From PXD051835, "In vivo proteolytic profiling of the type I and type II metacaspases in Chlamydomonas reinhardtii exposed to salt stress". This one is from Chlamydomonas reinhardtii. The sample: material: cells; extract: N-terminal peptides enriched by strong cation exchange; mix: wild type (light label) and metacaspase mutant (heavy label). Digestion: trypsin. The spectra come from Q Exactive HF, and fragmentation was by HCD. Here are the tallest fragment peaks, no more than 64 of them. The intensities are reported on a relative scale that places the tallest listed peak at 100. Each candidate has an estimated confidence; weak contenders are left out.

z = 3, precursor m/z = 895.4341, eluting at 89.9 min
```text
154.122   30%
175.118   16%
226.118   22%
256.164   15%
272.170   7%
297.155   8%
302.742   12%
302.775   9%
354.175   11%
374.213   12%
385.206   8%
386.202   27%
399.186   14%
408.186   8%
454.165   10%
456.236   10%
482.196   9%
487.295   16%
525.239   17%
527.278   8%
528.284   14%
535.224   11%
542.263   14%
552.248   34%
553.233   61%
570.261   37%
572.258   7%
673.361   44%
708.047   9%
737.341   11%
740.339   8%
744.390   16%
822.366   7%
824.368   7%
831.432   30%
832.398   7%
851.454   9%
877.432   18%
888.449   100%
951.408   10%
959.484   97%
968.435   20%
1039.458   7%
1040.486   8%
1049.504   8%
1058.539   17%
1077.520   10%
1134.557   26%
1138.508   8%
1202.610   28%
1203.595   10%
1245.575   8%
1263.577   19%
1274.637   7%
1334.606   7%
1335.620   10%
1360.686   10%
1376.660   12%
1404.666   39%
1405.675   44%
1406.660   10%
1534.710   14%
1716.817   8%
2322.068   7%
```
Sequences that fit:
#1 AGGNGGGVPATEPSTASAGSVAGSAGELQAR: 90%
PTMs: none | Formula: C108H178N36O44 | Mass error: +0.3 ppm | Matched intensity: 53% | Measured neutral mass: 2683.280 Da | Stretches of unproven order: A1-V8, P9-E12, P13-A16, S17-A18, G19-S20, G26-E27, Q29-A30
Peak labels:
m/z 175.118: y1
m/z 374.213: y3
m/z 399.186: internal PATE
m/z 454.165: b7-NH3
m/z 487.295: y4
m/z 542.263: a8
m/z 552.248: b8-H2O
m/z 553.233: b8-NH3
m/z 570.261: b8
m/z 673.361: y6
m/z 744.390: y7
m/z 822.366: b11-NH3
m/z 831.432: y8
m/z 888.449: y9
m/z 951.408: b12-NH3
m/z 959.484: y10
m/z 968.435: b12
m/z 1049.504: y23-NH3(2+)
m/z 1058.539: y11
m/z 1202.610: y13
m/z 1360.686: y15
m/z 1716.817: y19